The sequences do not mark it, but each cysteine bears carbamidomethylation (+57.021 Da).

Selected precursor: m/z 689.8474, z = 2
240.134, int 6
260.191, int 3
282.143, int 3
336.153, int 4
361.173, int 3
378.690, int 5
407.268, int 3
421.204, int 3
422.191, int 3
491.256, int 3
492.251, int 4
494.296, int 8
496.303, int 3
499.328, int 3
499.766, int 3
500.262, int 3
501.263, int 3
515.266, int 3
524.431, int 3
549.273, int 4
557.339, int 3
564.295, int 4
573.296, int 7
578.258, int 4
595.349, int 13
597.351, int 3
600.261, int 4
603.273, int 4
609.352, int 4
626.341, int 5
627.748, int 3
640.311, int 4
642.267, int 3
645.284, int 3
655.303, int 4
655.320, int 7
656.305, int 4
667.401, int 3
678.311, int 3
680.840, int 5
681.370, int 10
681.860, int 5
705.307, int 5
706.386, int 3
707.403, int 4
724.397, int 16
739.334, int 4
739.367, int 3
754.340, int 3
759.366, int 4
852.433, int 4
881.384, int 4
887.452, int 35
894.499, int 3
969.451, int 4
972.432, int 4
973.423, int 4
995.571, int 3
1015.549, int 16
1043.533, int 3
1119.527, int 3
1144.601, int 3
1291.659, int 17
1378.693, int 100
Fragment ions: parent 1378.693, y7 887.452, y10 1291.659, y8 1015.549, y6 724.397, y5 595.349, y4 494.296, parent-H2O++ 680.840, y9-NH3++ 564.295, b8 972.432, b4 492.251, a3 336.153, b5 655.303, y3 407.268, y9 1144.601, y8-NH3++ 499.766, y6-H2O 706.386
ID: SFEKYETSFLK, probability 0.99
Modifications: none
Elemental formula: C65H95N13O20
Theoretical neutral mass: 1377.6816 Da
Share of listed intensity explained: 57%
Species: Schizosaccharomyces pombe
Order not shown by the fragments: F9-K11

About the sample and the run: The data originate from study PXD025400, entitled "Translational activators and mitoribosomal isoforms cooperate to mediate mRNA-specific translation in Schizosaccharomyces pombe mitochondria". Organism: Schizosaccharomyces pombe 927. Sample details: material: mitochondria; extract: anti-cMyc immunoprecipitate. Proteolysis: trypsin. The mass spectrometer used for acquisition was timsTOF Pro.